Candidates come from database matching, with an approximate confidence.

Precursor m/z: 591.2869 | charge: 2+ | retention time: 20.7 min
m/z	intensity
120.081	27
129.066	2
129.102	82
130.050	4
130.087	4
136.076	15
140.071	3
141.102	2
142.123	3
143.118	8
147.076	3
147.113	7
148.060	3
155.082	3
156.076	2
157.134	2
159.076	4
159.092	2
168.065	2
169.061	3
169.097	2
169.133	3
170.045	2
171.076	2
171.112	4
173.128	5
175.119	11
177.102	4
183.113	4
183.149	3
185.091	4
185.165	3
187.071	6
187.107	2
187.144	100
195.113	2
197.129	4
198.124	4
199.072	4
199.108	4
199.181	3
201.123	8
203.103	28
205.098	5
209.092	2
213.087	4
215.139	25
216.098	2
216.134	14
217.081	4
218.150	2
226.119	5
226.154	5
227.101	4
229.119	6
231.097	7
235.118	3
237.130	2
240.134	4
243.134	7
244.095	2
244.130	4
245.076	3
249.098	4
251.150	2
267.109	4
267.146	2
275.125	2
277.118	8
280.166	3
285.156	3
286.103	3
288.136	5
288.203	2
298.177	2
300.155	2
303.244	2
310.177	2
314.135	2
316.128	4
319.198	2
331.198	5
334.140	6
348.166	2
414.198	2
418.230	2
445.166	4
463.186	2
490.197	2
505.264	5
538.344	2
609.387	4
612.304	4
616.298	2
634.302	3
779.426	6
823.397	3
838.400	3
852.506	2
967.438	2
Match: TLEGFESSKPS (prob. 99%)
Mods: none
Formula: C51H80N12O20
Calculated monoisotopic mass: 1180.5612 Da
Explained intensity: 37%
Bonds covered: 7 of 10
Observed mass: 1180.559 Da
Order taken from the database: T1-L2, G4-F5, P10-S11
Annotated peaks: imm. F at 120.081; y2-H2O at 185.091; a2 at 187.144; b2-H2O at 197.129; y2 at 203.103; b2 at 215.139; y5-H2O++ at 244.130; internal-LEG at 300.155; internal-EGF-H2O at 316.128; y3 at 331.198; internal-EGF at 334.140; y4 at 418.230; internal-EGFE at 463.186; y5 at 505.264; y6-H2O at 616.298; y6 at 634.302; y8 at 838.400; y9 at 967.438

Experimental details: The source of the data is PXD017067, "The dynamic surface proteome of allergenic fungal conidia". Live conidia washed in ammonium bicarbonate, shaved with trypsin for 5 min, filtered and dried; secreted proteins purified by C4 SPE and digested. Nano-RSLC C18 reversed-phase, Q Exactive Plus/HF, positive mode, Top10 DDA with HCD. Recorded for this sample: organism: Alternaria alternata; material: resting conidia. The peptides come from proteins digested with trypsin.